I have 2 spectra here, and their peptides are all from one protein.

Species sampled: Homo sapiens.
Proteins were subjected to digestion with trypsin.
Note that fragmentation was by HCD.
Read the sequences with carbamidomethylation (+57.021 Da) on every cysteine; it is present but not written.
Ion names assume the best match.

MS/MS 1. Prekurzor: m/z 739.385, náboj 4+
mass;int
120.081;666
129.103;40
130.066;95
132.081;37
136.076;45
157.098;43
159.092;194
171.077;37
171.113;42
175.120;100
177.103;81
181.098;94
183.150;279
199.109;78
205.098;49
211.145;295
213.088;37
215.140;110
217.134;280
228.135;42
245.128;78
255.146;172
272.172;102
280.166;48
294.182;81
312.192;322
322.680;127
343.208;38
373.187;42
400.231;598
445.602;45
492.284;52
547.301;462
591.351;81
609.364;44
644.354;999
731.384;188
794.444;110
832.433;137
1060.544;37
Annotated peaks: 644.35 y6, 120.08 immonium F, 400.23 y4, 547.30 y5, 312.19 b3, 211.15 b2, 217.13 int PF-CO, 183.15 a2, 159.09 immonium W, 731.38 y7, 255.15 y2-NH3, 832.43 y8, 322.68 y6^2, 215.14 int LT, 794.44 b8, 272.17 y2, 175.12 y1, 181.10 int TP-H2O, 591.35 b6-H2O, 177.10 int GF-CO, 294.18 b3-H2O, 245.13 int PF, 199.11 int TP, 492.28 b5-H2O, 205.10 int GF, 609.36 b6, 228.14 int VQ, 373.19 int PFGA, 171.11 int TP-CO, 343.21 y3, 1060.54 y10, 213.09 int PD
Potential peptides:
- PLTPTVQGFQWTLRGPDVETSPFGAPR, near certain

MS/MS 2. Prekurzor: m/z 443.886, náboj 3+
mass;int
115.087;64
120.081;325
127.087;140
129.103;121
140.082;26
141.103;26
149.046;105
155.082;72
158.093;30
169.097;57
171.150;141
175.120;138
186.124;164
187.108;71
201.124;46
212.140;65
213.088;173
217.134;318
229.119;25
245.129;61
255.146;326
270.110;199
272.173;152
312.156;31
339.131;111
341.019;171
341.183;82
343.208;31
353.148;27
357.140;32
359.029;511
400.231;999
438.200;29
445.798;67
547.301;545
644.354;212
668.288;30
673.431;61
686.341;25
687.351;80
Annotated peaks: 400.23 y4, 547.30 y5, 255.15 y2-NH3, 120.08 immonium F, 217.13 int PF-CO, 644.35 y6, 270.11 b3, 213.09 int PD, 272.17 y2, 127.09 a2, 175.12 y1, 155.08 b2, 245.13 int PF, 169.10 int AP, 201.12 int VE-CO, 343.21 y3, 312.16 int PDV, 158.09 y1-NH3, 668.29 b7-H2O, 141.10 int AP-CO, 229.12 int VE
Potential peptides:
- GPDVETSPFGAPR, near certain

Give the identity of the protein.
NBPF family member NBPF3 (NBPF3, Q9H094).

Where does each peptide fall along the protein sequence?
PLTPTVQGFQWTLRGPDVETSPFGAPR (2-28), GPDVETSPFGAPR (16-28).

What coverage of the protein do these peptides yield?
covered=27; length=633 residues; coverage=4%